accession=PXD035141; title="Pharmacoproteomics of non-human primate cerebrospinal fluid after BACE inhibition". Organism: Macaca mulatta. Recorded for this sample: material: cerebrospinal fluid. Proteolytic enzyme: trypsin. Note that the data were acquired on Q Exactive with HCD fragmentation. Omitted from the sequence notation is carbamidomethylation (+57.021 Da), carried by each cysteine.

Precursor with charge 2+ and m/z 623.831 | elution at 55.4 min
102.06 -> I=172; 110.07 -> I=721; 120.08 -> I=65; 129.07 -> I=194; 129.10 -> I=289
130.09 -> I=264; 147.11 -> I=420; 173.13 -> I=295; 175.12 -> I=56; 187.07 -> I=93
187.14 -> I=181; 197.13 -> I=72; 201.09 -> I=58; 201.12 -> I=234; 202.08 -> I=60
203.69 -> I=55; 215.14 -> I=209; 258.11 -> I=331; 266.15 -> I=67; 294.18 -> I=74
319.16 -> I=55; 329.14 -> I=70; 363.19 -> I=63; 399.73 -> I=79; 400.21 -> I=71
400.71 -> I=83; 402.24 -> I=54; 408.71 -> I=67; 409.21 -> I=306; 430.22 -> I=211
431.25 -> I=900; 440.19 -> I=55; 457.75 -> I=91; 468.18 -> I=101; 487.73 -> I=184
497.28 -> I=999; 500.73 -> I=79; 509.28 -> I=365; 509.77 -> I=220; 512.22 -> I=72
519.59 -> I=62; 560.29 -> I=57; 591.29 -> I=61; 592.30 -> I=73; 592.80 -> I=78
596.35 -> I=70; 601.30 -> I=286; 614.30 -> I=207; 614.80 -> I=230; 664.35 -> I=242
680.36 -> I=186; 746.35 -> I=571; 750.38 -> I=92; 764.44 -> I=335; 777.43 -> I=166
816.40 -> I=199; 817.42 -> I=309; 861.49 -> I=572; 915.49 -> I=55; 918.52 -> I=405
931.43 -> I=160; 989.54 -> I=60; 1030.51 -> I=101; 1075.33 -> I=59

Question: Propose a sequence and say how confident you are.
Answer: AGEAGPPAVPGPAR
Match confidence: very strong, 99%

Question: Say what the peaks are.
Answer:
y1 +R	175.12
y5	497.28
y6 +V	596.35
y8 +PA	764.44
y9 +P	861.49
y9(2+)	431.25
y10 +G	918.52
b2 +AG	129.07
b3 +E	258.11
b4 +A	329.14
b9	750.38
int. PPA	266.15
immonium E	102.06

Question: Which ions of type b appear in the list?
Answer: b2, b3, b4 and b9.

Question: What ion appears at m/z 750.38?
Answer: What appears at m/z 750.38 is b9, namely the first 9 residues (AGEAGPPAV), charge 1+.